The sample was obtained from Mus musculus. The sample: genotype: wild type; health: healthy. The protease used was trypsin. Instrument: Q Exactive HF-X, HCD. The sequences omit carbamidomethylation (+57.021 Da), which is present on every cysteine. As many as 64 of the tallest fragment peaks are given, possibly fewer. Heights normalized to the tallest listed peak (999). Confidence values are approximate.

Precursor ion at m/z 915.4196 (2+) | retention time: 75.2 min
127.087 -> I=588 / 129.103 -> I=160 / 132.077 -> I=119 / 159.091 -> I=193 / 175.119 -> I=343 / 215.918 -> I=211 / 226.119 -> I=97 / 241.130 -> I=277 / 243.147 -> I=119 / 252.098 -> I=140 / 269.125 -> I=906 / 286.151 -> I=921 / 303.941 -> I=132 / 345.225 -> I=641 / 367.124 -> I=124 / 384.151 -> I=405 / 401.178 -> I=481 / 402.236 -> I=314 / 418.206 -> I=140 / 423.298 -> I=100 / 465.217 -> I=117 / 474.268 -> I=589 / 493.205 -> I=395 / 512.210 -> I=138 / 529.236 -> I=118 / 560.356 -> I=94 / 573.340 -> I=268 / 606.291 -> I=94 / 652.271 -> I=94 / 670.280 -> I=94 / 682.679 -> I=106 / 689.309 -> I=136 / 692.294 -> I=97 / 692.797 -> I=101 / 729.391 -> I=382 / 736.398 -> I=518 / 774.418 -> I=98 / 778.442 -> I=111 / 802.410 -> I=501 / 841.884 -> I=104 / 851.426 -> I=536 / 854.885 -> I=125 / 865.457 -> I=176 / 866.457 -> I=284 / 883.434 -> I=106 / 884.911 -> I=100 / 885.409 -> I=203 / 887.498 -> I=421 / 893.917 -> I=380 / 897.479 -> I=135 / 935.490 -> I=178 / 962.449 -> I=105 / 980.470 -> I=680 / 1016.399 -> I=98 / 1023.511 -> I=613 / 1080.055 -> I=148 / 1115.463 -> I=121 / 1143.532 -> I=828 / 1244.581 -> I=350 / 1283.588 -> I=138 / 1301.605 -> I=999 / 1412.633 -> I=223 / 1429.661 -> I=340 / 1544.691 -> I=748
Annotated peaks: y1 +R 175.12 | y3 +GL 345.23 | y4 +E 474.27 | y5 +V 573.34 | y6 +Y 736.40 | y7 +D 851.43 | y8 +E 980.47 | y9 +Y 1143.53 | y10 +T 1244.58 | y11 +G 1301.61 | y12 +Q 1429.66 | y13 +D 1544.69 | b2 +NK(carb) 286.15 | b3 +D 401.18 | b4 +Q 529.24 | y11-H2O 1283.59 | y12-NH3 1412.63 | b2-NH3 269.13 | b3-NH3 384.15 | b4-NH3 512.21 | b6-NH3 670.28
Hits:
* NK(carb)DQGTYEDYVEGLR, medium, 75%
* (carb)-NKDQGTYEDYVEGLR, very low, 15%
The peaks do not settle the modification site.
From protein: Myosin light polypeptide 6 (Myl6, Q60605) | Protein positions: 80-94 | Protein's organism: Mus musculus